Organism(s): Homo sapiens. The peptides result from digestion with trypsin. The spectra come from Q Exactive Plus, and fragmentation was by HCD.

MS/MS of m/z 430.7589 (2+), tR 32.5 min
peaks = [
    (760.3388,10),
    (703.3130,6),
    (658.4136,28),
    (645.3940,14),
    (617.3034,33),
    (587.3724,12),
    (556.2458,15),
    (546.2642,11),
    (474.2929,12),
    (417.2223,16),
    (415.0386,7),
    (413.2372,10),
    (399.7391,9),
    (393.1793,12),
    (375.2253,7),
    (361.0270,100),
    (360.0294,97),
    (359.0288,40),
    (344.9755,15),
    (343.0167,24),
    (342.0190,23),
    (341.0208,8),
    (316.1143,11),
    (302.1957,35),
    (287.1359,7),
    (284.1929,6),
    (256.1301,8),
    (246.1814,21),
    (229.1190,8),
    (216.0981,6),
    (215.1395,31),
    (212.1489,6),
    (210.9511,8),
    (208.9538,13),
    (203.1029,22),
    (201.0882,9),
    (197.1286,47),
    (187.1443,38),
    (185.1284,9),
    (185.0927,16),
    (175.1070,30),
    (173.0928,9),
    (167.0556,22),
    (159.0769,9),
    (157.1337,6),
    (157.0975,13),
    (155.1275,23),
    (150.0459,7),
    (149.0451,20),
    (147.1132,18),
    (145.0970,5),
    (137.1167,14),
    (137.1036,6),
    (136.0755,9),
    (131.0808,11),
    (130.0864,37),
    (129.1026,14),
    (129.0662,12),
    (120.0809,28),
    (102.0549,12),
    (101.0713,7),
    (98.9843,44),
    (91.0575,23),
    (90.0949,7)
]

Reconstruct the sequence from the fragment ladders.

A precursor at m/z 430.7589 with charge 2+ means a neutral mass of 859.503 Da.

y series from the C-terminal end, starting value H2O + H+ (19.018):
y1 147.1132: +128.0954 = K
y2 246.1814: +99.0682 = V
y3 375.2253: +129.0439 = E
y4 474.2929: +99.0676 = V
y5 587.3724: +113.0795 = L/I
y6 658.4136: +71.0412 = A
Beyond the last y ion, up to the whole peptide (MH+): 202.10 = perhaps A + M, or C + V, or T + T (order unknown)

Together the steps give {202.10}ALVEVK, with each open stretch written as its mass. L stands for leucine or isoleucine, which have the same mass.

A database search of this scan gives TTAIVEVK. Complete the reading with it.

TT weighs 202.095, for the gap of 202.10.
Calculated mass 859.501 Da; observed 859.503 Da.

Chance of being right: 99%
Matched peaks:
immonium E 102.0549
y1-H2O 129.1026
y1-NH3 130.0864
y1 147.1132
a2 175.1070
b2-H2O 185.0927
b2 203.1029
y2 246.1814
b3-H2O 256.1301
y3 375.2253
y4 474.2929
y5 587.3724
y6 658.4136